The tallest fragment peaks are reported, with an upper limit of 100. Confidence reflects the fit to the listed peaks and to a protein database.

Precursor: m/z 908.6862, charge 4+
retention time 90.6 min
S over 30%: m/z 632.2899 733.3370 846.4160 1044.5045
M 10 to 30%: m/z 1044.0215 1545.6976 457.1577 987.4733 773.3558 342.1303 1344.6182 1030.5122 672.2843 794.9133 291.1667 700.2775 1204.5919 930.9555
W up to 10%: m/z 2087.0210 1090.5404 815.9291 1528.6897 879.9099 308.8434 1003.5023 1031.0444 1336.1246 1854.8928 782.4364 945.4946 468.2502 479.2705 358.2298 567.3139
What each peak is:
291.1667 y3 +SGK
632.2899 y6 +PED
733.3370 y7 +T
846.4160 y8 +L
945.4946 y9 +V
1204.5919 y12 +DSG
1545.6976 y15 +PED
773.3558 y15^2+
782.4364 b8
468.2502 b13^3+
987.4733 b18^2+
2087.0210 b19 +I
1044.0215 b19^2+
1528.6897 y15-NH3
342.1303 internal-PED
457.1577 internal-PEDD
567.3139 internal-PSSPVV
Proposed peptide: SKPSSPVVSEKEFNLDDNIPEDDSGVLTPEDSGK
Match confidence: 0.90
Modifications: none
Mass error: +2.6 ppm
Share of listed intensity explained: 67%
Protein: SAM and SH3 domain-containing protein 3 (Sash3, Q8K352)
Order taken from the database: S1-V8, S9-F13, N14-N18, P20-D22, D23-G25, P29-D31, S32-K34

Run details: The sample derives from Mus musculus. Digestion: trypsin. Spectra were recorded on Orbitrap Exploris 480 using HCD fragmentation.